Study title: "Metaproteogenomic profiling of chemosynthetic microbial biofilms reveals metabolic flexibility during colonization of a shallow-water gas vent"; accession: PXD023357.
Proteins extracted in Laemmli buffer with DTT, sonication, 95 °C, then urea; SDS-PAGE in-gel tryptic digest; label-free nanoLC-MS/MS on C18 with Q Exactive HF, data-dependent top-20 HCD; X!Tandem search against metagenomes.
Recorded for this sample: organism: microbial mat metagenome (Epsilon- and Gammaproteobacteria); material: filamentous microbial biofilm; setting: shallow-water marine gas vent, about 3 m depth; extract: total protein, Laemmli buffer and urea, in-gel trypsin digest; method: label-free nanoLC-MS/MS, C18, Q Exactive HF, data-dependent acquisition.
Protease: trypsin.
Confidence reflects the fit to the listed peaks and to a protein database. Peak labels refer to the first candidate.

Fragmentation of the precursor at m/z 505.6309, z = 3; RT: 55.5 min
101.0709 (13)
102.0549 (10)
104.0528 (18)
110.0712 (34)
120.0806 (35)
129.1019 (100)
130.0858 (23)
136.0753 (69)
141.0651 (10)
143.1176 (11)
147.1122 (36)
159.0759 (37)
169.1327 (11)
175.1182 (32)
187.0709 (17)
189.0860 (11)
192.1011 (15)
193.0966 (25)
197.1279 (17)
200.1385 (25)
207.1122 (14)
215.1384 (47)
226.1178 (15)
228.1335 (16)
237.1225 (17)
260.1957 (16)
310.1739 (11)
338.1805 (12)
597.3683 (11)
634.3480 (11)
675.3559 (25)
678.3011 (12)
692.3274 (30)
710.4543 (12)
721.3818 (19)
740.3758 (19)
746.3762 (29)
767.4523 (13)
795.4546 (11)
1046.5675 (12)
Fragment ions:
y1-H2O+: 129.1019
y1+: 147.1122
H immonium: 110.0712
y1-NH3+: 130.0858
y10+: 1046.5675
Peptide matches: {"IKNIAVIAHVDHGK": 0.60}
Precursor neutral mass: 1513.871 Da